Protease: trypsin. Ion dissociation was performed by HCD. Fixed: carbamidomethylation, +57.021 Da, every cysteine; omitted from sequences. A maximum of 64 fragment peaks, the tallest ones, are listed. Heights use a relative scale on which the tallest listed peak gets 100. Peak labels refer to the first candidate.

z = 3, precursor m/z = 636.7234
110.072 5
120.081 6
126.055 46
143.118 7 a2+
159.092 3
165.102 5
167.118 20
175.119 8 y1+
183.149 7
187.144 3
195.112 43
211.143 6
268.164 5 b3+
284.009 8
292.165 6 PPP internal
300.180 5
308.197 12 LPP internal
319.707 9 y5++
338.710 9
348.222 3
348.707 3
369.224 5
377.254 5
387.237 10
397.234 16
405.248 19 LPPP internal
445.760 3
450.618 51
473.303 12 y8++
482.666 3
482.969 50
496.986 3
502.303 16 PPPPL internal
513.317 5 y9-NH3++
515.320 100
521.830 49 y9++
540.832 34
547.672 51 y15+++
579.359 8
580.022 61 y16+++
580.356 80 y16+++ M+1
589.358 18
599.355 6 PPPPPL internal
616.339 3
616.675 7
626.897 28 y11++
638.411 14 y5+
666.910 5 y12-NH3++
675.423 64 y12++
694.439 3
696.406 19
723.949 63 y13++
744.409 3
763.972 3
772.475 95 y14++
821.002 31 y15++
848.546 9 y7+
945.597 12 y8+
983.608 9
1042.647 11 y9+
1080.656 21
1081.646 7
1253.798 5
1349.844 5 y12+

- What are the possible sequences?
  GLPPPPPPLPPPLPPRLR
Estimated confidence: very high